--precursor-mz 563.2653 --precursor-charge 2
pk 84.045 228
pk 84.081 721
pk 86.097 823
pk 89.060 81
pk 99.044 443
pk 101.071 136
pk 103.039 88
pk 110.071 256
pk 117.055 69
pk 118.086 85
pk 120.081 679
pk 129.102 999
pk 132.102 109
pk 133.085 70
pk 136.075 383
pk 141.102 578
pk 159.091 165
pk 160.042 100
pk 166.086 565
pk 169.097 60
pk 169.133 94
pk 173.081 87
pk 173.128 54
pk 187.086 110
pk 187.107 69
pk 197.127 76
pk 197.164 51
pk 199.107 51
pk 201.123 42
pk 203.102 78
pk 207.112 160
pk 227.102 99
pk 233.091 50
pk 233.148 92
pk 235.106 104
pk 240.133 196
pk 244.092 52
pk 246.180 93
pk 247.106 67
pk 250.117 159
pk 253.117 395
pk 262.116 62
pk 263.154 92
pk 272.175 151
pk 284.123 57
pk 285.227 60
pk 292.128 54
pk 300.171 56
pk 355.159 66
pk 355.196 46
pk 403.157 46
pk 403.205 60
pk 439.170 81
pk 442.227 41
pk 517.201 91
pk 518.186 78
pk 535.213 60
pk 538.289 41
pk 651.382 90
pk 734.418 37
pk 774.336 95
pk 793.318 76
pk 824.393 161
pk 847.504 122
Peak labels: 166.086 = y1 +F; 253.117 = y2 +S; 292.128 = b2 +QY; 535.213 = b4 +QD; 774.336 = b7 +PAA; 235.106 = y2-H2O; 403.157 = b3-NH3; 517.201 = b4-H2O; 518.186 = b4-NH3; 101.071 = a1; 240.133 = int. PAA; 284.123 = int. DPA; 355.159 = int. DPAA; 84.045 = imm Q-NH3; 120.081 = imm F; 136.075 = imm Y
Candidate: QYQDPAAVSF
Probability: 0.99
PTMs: none; Chemical formula: C51H72N12O17; Theoretical neutral mass: 1124.5138 Da; Precursor mass error: +2.0 ppm; Share of listed intensity explained: 31%; Cleavages seen: 5 of 9; Measured neutral mass: 1124.516 Da

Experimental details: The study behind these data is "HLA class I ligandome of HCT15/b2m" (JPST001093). Taxonomy: Homo sapiens. No protease digestion was performed before the peptides were measured. Run on Q Exactive.